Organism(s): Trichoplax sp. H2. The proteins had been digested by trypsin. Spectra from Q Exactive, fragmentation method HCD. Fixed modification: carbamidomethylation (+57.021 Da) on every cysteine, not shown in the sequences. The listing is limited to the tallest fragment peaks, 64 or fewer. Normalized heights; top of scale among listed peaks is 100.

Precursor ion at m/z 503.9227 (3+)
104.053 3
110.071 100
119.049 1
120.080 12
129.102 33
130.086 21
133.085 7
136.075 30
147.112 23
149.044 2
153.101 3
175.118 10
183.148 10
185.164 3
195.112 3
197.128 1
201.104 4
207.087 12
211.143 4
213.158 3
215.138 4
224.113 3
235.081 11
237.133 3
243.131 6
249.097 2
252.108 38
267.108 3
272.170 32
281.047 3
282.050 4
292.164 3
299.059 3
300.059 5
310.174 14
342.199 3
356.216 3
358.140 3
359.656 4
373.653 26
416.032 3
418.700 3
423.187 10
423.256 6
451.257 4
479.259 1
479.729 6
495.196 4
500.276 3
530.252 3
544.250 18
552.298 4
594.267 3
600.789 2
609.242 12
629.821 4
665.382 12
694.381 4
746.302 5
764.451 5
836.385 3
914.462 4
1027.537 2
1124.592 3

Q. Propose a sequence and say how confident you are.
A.
- HNPMEHVLELYK (99%)

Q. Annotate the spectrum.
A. 104.053 imm(M), 110.071 imm(H), 129.102 y1-18, 130.086 y1-17, 136.075 imm(Y), 147.112 y1, 185.164 int(VL-28), 213.158 int(VL), 215.138 int(LE-28), 224.113 a2, 235.081 b2-17, 237.133 int(HV), 243.131 int(LE), 249.097 int(EH-18), 252.108 b2, 267.108 int(EH), 292.164 y2-18, 310.174 y2, 342.199 int(VLE), 356.216 int(LEL), 358.140 int(PME), 373.653 b6(2+), 423.187 b7(2+), 423.256 y3, 451.257 y7(2+), 479.259 int(EHVL), 479.729 b8(2+), 495.196 int(PMEH), 544.250 b9(2+), 552.298 y4, 594.267 int(PMEHV), 600.789 b10(2+), 609.242 b5, 629.821 y10(2+), 665.382 y5, 746.302 b6, 764.451 y6